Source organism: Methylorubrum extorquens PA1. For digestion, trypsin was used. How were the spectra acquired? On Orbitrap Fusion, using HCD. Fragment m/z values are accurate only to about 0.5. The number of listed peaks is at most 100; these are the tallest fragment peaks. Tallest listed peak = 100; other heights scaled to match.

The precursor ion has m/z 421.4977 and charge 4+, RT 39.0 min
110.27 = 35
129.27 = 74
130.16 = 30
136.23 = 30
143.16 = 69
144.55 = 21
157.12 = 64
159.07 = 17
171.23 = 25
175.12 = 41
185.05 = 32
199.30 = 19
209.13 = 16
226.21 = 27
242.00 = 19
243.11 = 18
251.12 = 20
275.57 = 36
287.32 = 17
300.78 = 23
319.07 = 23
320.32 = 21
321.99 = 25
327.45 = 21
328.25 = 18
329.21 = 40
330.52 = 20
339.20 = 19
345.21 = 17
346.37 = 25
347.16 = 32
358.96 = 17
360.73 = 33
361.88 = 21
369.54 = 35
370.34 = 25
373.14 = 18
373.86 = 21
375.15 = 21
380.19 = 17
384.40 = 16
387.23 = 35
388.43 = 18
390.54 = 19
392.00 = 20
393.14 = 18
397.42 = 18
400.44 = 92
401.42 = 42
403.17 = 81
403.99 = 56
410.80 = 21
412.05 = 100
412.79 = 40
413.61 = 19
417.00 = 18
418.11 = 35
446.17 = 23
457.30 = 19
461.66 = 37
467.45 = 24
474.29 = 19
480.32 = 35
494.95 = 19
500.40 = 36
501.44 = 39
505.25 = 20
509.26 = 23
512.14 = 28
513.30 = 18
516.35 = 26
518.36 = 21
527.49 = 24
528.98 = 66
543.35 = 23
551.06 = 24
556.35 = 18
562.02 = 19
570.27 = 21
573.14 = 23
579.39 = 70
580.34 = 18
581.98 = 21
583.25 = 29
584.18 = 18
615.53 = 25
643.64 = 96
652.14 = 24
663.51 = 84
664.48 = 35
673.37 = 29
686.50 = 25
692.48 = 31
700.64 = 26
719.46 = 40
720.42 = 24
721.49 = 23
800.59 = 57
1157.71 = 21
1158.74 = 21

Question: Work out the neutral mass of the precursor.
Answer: M = (m/z − 1.00728) × 4 = 1681.962 Da.

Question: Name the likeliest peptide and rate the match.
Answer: VALNKGSNVHYLLVR, probability 99%

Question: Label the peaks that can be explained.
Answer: 110.27 [Imm-H]; 136.23 [Imm-Y]; 143.16 [a2]; 157.12 [y1-18]; 171.23 [b2]; 175.12 [y1]; 380.19 [b4-18]; 387.23 [y3]; 500.40 [y4]; 528.98 [y14(3+)]; 551.06 [y9(2+)]; 579.39 [y10(2+)]; 583.25 [b6 or b11-18(2+)]; 643.64 [y11(2+)]; 663.51 [y5]; 664.48 [y5 iso1]; 700.64 [y12(2+)]; 800.59 [y6]; 1157.71 [y10]

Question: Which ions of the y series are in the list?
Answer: y1, y3, y4, y5, y6, y9, y10, y11, y12 and y14.

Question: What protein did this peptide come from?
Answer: Putative aliphatic sulfonates-binding protein (TK0001_2295, A0A2N9ANF3), residues 144 to 158.

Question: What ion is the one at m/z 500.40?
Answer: That peak, m/z 500.40, is y4: the last 4 residues (LLVR), charge 1+.